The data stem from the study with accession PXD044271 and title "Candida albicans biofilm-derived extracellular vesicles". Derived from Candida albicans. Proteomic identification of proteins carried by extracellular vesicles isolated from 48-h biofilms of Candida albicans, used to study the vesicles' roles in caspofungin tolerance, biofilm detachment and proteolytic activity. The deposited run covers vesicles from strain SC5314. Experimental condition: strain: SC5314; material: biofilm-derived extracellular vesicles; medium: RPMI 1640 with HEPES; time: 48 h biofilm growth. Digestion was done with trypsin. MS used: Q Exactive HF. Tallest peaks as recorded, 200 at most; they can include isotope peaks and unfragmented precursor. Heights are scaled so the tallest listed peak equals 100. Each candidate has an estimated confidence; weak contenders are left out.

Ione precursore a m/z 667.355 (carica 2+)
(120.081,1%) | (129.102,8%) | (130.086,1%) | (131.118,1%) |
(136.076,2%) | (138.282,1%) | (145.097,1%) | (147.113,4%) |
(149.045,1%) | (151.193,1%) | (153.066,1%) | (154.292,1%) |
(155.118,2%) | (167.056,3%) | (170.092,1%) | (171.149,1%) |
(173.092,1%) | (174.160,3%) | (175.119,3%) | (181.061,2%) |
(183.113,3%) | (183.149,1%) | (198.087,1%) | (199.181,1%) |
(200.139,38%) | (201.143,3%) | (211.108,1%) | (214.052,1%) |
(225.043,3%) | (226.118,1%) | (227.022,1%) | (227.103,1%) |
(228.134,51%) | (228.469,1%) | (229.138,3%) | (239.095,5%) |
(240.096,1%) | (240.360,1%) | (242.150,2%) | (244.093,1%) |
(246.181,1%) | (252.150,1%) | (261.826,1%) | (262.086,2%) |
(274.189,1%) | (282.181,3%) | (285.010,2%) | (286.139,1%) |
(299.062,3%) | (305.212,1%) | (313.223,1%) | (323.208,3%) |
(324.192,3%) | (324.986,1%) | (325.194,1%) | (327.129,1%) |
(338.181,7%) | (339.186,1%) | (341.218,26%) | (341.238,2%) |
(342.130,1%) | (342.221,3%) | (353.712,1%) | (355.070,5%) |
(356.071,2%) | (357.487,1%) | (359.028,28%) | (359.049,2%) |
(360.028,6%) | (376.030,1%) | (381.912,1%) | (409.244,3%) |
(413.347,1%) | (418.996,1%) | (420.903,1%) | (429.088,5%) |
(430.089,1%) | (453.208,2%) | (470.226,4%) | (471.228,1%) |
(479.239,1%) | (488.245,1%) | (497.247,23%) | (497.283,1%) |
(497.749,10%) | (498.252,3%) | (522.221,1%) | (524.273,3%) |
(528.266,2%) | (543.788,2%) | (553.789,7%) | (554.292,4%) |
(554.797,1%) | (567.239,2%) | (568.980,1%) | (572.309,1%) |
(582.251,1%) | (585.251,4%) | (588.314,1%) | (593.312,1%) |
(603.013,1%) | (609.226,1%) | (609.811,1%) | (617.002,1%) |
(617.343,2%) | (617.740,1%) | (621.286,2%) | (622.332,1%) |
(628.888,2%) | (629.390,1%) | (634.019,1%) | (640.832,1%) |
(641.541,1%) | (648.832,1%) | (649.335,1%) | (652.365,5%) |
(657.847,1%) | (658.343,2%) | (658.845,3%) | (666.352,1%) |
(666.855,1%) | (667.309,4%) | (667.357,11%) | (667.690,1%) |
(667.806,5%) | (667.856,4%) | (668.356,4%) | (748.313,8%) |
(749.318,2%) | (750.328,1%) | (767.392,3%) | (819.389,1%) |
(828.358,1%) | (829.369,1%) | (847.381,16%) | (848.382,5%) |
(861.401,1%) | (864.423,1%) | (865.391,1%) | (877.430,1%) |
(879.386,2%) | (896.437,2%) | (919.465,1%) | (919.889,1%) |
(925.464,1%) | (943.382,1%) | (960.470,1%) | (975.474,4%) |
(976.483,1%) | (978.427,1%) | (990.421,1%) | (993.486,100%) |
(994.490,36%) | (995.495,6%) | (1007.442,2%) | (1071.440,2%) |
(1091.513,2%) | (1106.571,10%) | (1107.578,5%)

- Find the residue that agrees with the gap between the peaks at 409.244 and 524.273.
  The observed gap, 115.029, agrees with the residue mass of aspartate (D), 115.027.

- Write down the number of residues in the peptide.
  Residue count: 11.

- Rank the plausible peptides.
  1. NLIPEDKDYVK, almost certain

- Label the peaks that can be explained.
  y1 at 147.113 | y2 at 246.181 | y3 at 409.244 | y4 at 524.273 | y5 at 652.365 | y6 at 767.392 | y7 at 896.437 | y8 at 993.486 | y8++ at 497.247 | y9 at 1106.571 | y9++ at 553.789 | b2 at 228.134 | b3 at 341.218 | b8 at 925.464 | y1-H2O at 129.102 | y1-NH3 at 130.086 | y8-H2O at 975.474 | y8-H2O++ at 488.245 | b2-NH3 at 211.108 | b3-H2O at 323.208 | b3-NH3 at 324.192 | a2 at 200.139 | a3 at 313.223 | precursor-H2O++ at 658.343 | precursor-NH3++ at 658.845 | precursor++ at 667.357 | internal PE at 227.103 | internal PED at 342.130 | internal PEDK at 470.226 | internal DKDY at 522.221 | internal PEDKD at 585.251 | internal PEDKDY at 748.313 | immonium Y at 136.076 | a2 M+1 at 201.143 | b2 M+1 at 229.138 | b3-NH3 M+1 at 325.194 | b3 M+1 at 342.221 | internal PEDK M+1 at 471.228 | y8++ M+1 at 497.749 | y8++ M+2 at 498.252 | y9++ M+1 at 554.292 | y9++ M+2 at 554.797 | precursor++ M+1 at 667.856 | precursor++ M+2 at 668.356 | internal PEDKDY M+1 at 749.318 | internal PEDKDY M+2 at 750.328 | y8-H2O M+1 at 976.483 | y8 M+1 at 994.490 | y8 M+2 at 995.495 | y9 M+1 at 1107.578